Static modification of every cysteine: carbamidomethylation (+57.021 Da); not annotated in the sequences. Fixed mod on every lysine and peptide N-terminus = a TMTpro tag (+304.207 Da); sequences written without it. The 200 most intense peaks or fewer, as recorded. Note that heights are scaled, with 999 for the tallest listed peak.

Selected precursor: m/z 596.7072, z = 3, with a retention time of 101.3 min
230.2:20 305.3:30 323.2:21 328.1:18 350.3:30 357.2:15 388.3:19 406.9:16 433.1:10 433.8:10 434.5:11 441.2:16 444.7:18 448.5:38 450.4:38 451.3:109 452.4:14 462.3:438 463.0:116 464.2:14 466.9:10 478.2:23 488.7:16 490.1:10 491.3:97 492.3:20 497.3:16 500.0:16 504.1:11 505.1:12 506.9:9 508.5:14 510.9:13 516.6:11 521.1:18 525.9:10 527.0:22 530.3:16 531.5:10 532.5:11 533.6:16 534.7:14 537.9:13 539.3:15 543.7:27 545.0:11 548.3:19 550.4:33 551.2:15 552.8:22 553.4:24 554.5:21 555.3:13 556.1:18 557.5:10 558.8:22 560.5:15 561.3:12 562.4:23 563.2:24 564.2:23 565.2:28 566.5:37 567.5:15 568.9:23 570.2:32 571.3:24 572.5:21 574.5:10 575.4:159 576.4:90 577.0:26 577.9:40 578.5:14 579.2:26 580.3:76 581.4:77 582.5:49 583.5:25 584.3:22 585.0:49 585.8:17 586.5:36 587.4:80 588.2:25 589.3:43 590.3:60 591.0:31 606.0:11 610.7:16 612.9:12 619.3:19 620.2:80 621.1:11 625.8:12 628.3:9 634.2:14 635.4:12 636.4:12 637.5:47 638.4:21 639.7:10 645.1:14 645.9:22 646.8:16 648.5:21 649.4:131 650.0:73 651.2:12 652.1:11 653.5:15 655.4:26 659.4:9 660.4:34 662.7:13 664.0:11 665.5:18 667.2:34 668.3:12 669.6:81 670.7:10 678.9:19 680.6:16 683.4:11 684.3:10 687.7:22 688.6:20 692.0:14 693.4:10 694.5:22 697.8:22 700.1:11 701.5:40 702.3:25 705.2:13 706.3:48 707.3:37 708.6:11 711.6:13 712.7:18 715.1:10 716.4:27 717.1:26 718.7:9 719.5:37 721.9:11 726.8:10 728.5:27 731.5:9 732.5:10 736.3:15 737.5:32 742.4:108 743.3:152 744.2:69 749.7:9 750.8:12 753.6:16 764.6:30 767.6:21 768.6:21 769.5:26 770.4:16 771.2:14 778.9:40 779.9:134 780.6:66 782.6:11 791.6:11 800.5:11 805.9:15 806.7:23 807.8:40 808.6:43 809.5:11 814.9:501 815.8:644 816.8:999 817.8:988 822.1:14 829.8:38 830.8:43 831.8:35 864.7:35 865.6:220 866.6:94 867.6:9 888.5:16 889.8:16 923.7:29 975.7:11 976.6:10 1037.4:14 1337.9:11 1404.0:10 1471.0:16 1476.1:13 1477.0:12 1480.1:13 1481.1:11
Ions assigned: 451.3 y(1) +K, 550.4 y(2) +V, 637.5 y(3) +S, 865.6 y(5) +PM, 649.4 y(6)(2+) +K, 491.3 b(1) +W, 923.7 b(2) +K, 462.3 b(2)(2+), 669.6 b(6)(2+), 452.4 y(1) iso1, 492.3 b(1) iso1, 551.2 y(2) iso1, 638.4 y(3) iso1, 866.6 y(5) iso1
Suggested sequence: WKPMSVK
ID confidence: 0.98
Elemental formula: C65[13C]21H141N13[15N]6O18S; Monoisotopic mass: 1787.0949 Da; Precursor mass error: +2.7 ppm; Intensity explained: 15%; Bond coverage: 5 of 6

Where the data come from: The sample was obtained from Homo sapiens. The sample: strain: HEK293A; material: cells; extract: streptavidin pulldown of biotinylated proteins; multiplexed conditions: Galphaq(Q209L)-TurboID, Galphaq(wild type)-TurboID, TurboID-CaaX control. Proteolysis was carried out with trypsin. Which instrument and fragmentation? Orbitrap Fusion and CID. Fragment masses are of low resolution, good to about 0.5 m/z.